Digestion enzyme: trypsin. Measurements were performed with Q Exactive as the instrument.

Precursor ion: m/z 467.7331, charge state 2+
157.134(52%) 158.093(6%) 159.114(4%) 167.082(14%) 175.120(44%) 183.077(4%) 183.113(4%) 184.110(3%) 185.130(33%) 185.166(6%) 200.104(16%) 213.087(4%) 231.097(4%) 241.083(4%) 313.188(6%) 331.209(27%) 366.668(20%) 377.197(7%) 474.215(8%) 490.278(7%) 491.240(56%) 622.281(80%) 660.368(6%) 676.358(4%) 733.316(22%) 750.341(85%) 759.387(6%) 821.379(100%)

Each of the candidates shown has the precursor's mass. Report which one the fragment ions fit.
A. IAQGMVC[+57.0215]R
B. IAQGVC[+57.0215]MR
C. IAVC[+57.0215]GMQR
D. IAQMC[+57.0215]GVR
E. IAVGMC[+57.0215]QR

D

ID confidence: near certain
Labelled peaks:
175.120 → y1 +R
331.209 → y3 +GV
491.240 → y4 +C[+57.0215]
622.281 → y5 +M
750.341 → y6 +Q
821.379 → y7 +A
185.130 → b2 +IA
313.188 → b3 +Q
158.093 → y1-17
474.215 → y4-17
733.316 → y6-17
157.134 → a2
200.104 → AQ internal